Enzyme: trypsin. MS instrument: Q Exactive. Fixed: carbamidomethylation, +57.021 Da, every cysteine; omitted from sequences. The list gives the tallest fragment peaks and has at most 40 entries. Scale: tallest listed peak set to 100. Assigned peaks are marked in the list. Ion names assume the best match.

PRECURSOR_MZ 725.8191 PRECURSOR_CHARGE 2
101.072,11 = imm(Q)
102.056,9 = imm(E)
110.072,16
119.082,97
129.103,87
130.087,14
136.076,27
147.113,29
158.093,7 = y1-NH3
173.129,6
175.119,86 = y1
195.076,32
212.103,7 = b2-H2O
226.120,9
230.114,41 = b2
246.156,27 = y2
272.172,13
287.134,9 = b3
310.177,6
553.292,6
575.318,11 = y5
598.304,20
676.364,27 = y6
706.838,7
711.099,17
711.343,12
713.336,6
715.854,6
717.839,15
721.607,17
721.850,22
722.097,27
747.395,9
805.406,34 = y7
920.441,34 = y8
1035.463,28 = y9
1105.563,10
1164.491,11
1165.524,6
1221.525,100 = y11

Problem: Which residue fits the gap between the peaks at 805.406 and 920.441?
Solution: A difference of 115.035 is observed; it matches aspartate (D), residue mass 115.027.

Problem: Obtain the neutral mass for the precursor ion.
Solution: 1449.624 Da, found by subtracting 1.00728 from the m/z and multiplying the difference by 2.

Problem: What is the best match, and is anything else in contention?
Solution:
  TQGEDDETSLEAR - secure

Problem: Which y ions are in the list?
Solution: y1, y2, y5, y6, y7, y8, y9 and y11.

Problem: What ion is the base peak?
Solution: The annotation at m/z 1221.525 is y11, which stands for the last 11 residues (GEDDETSLEAR), charge 1+.